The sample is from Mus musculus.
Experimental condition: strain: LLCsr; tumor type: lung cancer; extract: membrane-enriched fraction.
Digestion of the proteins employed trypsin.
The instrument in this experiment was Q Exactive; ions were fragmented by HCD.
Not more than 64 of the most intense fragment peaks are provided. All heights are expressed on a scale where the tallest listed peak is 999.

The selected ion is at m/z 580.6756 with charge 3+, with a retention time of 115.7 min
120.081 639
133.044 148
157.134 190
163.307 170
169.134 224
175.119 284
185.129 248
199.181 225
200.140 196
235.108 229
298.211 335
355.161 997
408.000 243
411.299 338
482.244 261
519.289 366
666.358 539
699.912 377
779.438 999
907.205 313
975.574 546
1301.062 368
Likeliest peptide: LAIIPQEPVLFSGTVR [confident]
Modified residues: none | Molecular formula: C81H134N20O22 | Calculated mass: 1738.9982 Da | Explained intensity: 69% | Backbone bonds with an ion: 8 of 15 | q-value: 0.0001 | Protein: ATP-binding cassette sub-family C member 5 (Abcc5, Q9R1X5) | Location: 1269-1284 | Measured neutral mass: 1739.005 Da
Ion assignments:
* 779.44 = y7
* 355.16 = int(PQE)
* 120.08 = immonium F
* 975.57 = y9
* 666.36 = y6
* 519.29 = y5
* 411.30 = b4
* 298.21 = b3
* 175.12 = y1
* 185.13 = b2
* 235.11 = int(FS)
* 157.13 = a2